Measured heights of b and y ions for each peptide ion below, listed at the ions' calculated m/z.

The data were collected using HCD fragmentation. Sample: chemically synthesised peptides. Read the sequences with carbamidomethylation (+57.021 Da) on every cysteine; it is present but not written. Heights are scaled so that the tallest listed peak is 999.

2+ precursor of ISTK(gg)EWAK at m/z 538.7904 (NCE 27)
  mz:147.113 ab:180 y1
  mz:201.123 ab:260 b2
  mz:218.150 ab:150 y2
  mz:388.208 ab:10 y5(2+)
  mz:404.229 ab:120 y3
  mz:430.219 ab:70 b6(2+)
  mz:438.732 ab:340 y6(2+)
  mz:482.248 ab:370 y7(2+)
  mz:533.272 ab:170 y4
  mz:544.309 ab:20 b4
  mz:673.352 ab:40 b5
  mz:775.410 ab:220 y5
  mz:859.431 ab:90 b6
  mz:876.457 ab:609 y6
  mz:930.468 ab:100 b7
  mz:963.489 ab:999 y7

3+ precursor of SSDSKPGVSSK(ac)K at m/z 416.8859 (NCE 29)
  mz:147.113 ab:90 y1
  mz:175.071 ab:190 b2
  mz:246.145 ab:30 y4(2+)
  mz:317.218 ab:110 y2
  mz:372.716 ab:190 y7(2+)
  mz:404.250 ab:90 y3
  mz:436.764 ab:80 y8(2+)
  mz:480.280 ab:150 y9(2+)
  mz:491.282 ab:210 y4
  mz:537.793 ab:230 y10(2+)
  mz:581.309 ab:170 y11(2+)
  mz:590.351 ab:40 y5
  mz:647.372 ab:90 y6
  mz:744.425 ab:999 y7

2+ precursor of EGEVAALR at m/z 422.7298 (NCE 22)
  mz:175.119 ab:70 y1
  mz:187.071 ab:330 b2
  mz:215.642 ab:10 y4(2+)
  mz:265.176 ab:70 y5(2+)
  mz:288.203 ab:150 y2
  mz:316.114 ab:140 b3
  mz:359.240 ab:460 y3
  mz:415.182 ab:20 b4
  mz:430.277 ab:999 y4
  mz:529.346 ab:250 y5
  mz:715.410 ab:40 y7

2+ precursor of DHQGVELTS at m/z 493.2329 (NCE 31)
  mz:106.050 ab:200 y1
  mz:207.098 ab:420 y2
  mz:253.093 ab:350 b2
  mz:333.646 ab:20 b6(2+)
  mz:381.152 ab:220 b3
  mz:438.173 ab:210 b4
  mz:440.712 ab:100 b8(2+)
  mz:537.242 ab:370 b5
  mz:666.284 ab:999 b6
  mz:779.368 ab:470 b7

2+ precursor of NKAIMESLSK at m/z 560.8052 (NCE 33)
  mz:147.113 ab:130 y1
  mz:234.145 ab:280 y2
  mz:243.145 ab:390 b2
  mz:314.182 ab:410 b3
  mz:347.229 ab:80 y3
  mz:427.266 ab:130 b4
  mz:434.261 ab:220 y4
  mz:503.784 ab:250 y9(2+)
  mz:558.307 ab:30 b5
  mz:563.304 ab:140 y5
  mz:687.349 ab:30 b6
  mz:694.344 ab:450 y6
  mz:774.381 ab:40 b7
  mz:807.428 ab:659 y7
  mz:878.465 ab:999 y8
  mz:887.466 ab:20 b8
  mz:974.498 ab:20 b9

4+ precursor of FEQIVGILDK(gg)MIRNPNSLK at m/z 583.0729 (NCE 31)
  mz:147.113 ab:60 y1
  mz:260.197 ab:30 y2
  mz:277.118 ab:210 b2
  mz:279.666 ab:10 y5(2+)
  mz:347.229 ab:10 y3
  mz:405.177 ab:280 b3
  mz:414.738 ab:30 y7(2+)
  mz:471.280 ab:50 y8(2+)
  mz:477.258 ab:30 y11(3+)
  mz:514.952 ab:220 y12(3+)
  mz:518.261 ab:170 b4
  mz:536.800 ab:50 y9(2+)
  mz:552.647 ab:40 y13(3+)
  mz:553.308 ab:20 b13(3+)
  mz:558.325 ab:40 y5
  mz:571.654 ab:60 y14(3+)
  mz:604.677 ab:80 y15(3+)
  mz:617.329 ab:50 b5
  mz:629.346 ab:30 b10(2+)
  mz:657.869 ab:220 y10(2+)
  mz:672.367 ab:20 y6
  mz:674.351 ab:210 b6
  mz:685.058 ab:20 y17(3+)
  mz:715.383 ab:719 y11(2+)
  mz:771.925 ab:999 y12(2+)
  mz:787.435 ab:80 b7
  mz:828.469 ab:160 y7
  mz:829.458 ab:80 b13(2+)
  mz:856.977 ab:999 y14(2+)
  mz:906.512 ab:400 y15(2+)
  mz:963.054 ab:70 y16(2+)
  mz:1072.593 ab:20 y9

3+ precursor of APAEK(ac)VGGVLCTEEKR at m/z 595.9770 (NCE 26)
  mz:169.097 ab:163 b2
  mz:175.119 ab:46 y1
  mz:240.134 ab:116 b3
  mz:303.214 ab:116 y2
  mz:369.177 ab:70 b4
  mz:411.692 ab:116 y6(2+)
  mz:432.257 ab:23 y3
  mz:468.234 ab:209 y7(2+)
  mz:482.777 ab:46 b10(2+)
  mz:539.282 ab:116 b5
  mz:546.279 ab:70 y9(2+)
  mz:561.299 ab:93 y4
  mz:574.790 ab:395 y10(2+)
  mz:624.324 ab:349 y11(2+)
  mz:638.351 ab:93 b6
  mz:662.347 ab:209 y5
  mz:709.377 ab:372 y12(2+)
  mz:752.394 ab:139 b8
  mz:773.898 ab:418 y13(2+)
  mz:809.417 ab:999 y14(2+)
  mz:822.377 ab:279 y6
  mz:851.462 ab:256 b9
  mz:857.943 ab:116 y15(2+)
  mz:935.461 ab:139 y7
  mz:964.546 ab:93 b10
  mz:1148.573 ab:93 y10
  mz:1247.641 ab:46 y11